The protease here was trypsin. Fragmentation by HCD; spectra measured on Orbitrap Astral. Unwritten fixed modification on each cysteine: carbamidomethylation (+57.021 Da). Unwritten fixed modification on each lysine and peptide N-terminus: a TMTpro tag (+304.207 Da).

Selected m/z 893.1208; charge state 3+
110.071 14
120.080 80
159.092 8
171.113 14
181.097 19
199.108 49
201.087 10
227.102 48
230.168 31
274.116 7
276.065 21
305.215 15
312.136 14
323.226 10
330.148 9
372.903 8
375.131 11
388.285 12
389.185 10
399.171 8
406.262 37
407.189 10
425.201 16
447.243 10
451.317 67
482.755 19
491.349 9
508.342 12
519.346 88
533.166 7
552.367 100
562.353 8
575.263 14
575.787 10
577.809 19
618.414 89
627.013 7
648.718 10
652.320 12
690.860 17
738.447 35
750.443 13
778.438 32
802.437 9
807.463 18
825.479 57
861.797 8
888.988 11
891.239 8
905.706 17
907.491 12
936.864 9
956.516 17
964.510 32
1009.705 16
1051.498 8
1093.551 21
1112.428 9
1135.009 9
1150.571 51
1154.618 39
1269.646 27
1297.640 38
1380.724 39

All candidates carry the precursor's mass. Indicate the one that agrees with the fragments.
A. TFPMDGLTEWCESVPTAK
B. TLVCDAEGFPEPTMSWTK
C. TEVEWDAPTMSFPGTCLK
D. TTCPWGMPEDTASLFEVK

B. Count the b and y ions that match: 2 for A, 17 for B, 3 for C and 2 for D.

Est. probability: 0.99
Ion assignments:
120.080 → F immonium
159.092 → W immonium
171.113 → internal-PT-CO
181.097 → internal-PT-H2O
199.108 → internal-PT
201.087 → internal-AE
227.102 → internal-PE
274.116 → internal-SW
276.065 → internal-CD
305.215 → tag ion
312.136 → internal-PTM-H2O
330.148 → internal-PTM
375.131 → internal-VCD
406.262 → b1
425.201 → internal-PEPT
451.317 → y1
491.349 → a2
519.346 → b2
552.367 → y2
577.809 → y7^2
618.414 → b3
690.860 → y9^2
738.447 → y3
778.438 → b4
807.463 → y4-H2O
825.479 → y4
956.516 → y5
964.510 → b6
1093.551 → b7
1150.571 → b8
1154.618 → y7
1269.646 → a9
1297.640 → b9
1380.724 → y9